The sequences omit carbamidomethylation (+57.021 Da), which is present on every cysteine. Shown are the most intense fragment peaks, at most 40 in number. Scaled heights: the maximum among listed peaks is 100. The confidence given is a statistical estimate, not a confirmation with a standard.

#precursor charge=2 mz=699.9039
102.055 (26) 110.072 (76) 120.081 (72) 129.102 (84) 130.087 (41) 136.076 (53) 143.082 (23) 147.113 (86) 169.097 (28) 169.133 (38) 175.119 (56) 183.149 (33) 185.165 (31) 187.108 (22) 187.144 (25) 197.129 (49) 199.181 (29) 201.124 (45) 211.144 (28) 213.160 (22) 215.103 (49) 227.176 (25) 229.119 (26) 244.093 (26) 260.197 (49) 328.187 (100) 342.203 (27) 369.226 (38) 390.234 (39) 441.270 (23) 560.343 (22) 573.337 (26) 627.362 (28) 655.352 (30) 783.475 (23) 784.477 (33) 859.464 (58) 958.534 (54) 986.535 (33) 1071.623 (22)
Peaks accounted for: y1-H2O = 129.102, y1-NH3 = 130.087, y1 = 147.113, a2 = 187.108, y2-NH3 = 201.124, b2 = 215.103, b3 = 328.187, int. DIL = 342.203, y4 = 390.234, b4 = 441.270, y6 = 560.343, y9 = 859.464, y10 = 958.534, y11 = 1071.623
Ranking:
* VDILVNNAGIATAK (99%)
Modified residues: none; Elemental formula: C61H107N17O20; Calculated monoisotopic mass: 1397.7878 Da; Error: +3.9 ppm; Backbone bonds with an ion: 7 of 13; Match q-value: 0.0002; From protein: Short-chain dehydrogenase/reductase 3 (dhs-4, O18030); Residues: 118-131; Species: Caenorhabditis elegans; Order taken from the database: V1-D2, N6-A8, G9-I10, A11-A13

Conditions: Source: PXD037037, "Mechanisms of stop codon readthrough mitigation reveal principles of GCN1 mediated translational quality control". The study covers Caenorhabditis elegans and Homo sapiens. The peptides come from proteins digested with trypsin. Recorded with HCD fragmentation (instrument: Q Exactive HF).